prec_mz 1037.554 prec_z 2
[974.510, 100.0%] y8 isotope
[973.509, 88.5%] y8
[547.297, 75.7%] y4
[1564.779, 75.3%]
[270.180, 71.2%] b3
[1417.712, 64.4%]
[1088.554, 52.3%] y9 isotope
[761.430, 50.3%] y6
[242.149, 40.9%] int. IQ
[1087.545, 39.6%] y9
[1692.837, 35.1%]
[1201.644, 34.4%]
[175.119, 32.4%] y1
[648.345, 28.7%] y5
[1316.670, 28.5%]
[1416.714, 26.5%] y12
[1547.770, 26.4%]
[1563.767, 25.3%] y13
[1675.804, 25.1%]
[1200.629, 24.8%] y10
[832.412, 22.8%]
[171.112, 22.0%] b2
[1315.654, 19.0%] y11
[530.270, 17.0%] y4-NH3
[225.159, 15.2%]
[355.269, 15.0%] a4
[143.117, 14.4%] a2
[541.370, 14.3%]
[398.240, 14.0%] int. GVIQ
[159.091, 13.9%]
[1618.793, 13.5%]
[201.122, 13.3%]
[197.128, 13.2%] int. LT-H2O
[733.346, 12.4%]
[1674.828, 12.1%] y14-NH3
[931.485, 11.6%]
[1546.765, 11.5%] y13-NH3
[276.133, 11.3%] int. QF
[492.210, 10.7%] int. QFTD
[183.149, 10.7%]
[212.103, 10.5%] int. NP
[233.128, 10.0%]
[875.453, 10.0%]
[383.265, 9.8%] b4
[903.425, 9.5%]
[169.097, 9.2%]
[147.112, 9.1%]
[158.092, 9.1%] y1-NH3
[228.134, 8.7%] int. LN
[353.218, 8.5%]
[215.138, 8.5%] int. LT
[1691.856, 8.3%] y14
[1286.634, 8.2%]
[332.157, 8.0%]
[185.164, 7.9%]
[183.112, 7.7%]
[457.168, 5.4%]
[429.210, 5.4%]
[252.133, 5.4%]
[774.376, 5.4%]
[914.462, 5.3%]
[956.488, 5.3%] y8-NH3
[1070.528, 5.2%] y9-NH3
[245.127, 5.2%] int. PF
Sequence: LGVIQFTDLNPDLTPFQR (0.99)
Modifications: none | Share of listed intensity explained: 63% | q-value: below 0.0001 | Protein match: V-type proton ATPase subunit a (PHATRDRAFT_28794, B7G3I2) | Residues: 32-49 | Observed mass: 2073.093 Da

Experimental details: The sample was sourced from Phaeodactylum tricornutum. The sample: material: cells. Proteins were proteolysed with trypsin. For these measurements the instrument was Q Exactive Plus.